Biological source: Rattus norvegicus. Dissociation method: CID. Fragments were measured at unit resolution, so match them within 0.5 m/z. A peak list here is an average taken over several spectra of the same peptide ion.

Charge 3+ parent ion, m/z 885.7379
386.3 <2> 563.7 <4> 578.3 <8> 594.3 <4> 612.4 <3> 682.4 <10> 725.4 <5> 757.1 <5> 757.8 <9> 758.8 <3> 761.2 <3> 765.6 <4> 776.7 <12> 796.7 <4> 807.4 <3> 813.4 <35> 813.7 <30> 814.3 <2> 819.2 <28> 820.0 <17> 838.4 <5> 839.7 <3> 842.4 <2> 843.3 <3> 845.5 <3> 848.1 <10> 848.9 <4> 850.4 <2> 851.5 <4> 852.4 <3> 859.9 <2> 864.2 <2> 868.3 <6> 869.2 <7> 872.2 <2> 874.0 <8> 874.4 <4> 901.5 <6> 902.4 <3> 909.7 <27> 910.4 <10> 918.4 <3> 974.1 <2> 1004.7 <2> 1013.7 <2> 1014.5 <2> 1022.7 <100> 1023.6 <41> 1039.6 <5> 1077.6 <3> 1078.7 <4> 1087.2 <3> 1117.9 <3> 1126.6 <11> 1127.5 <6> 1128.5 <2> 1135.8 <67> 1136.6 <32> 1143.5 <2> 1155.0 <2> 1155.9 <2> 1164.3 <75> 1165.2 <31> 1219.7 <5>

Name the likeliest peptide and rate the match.
1. LSQGPEPEPEAAGEHPGAPPEPSC[Carbamidomethyl]SK - confident

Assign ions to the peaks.
578.3: y5
901.5: y8
1126.6: y11
909.7: y18(2+)
974.1: y19(2+)
1022.7: y20(2+)
682.4: y20(3+)
1087.2: y21(2+)
1135.8: y22(2+)
757.8: y22(3+)
1164.3: y23(2+)
776.7: y23(3+)
819.2: y24(3+)
848.1: y25(3+)
386.3: b4
612.4: b6
838.4: b8
765.6: b15(2+)
813.7: b16(2+)
1039.6: b21(2+)
902.4: y8 isotope
1127.5: y11 isotope

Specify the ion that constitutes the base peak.
m/z 1022.7 is identified as y20(2+), representing the last 20 residues (PEPEAAGEHPGAPPEPSCSK), charge 2+.

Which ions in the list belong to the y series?
y5, y8, y11, y18, y19, y20, y21, y22, y23, y24 and y25.

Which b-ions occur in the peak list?
b4, b6, b8, b15, b16 and b21.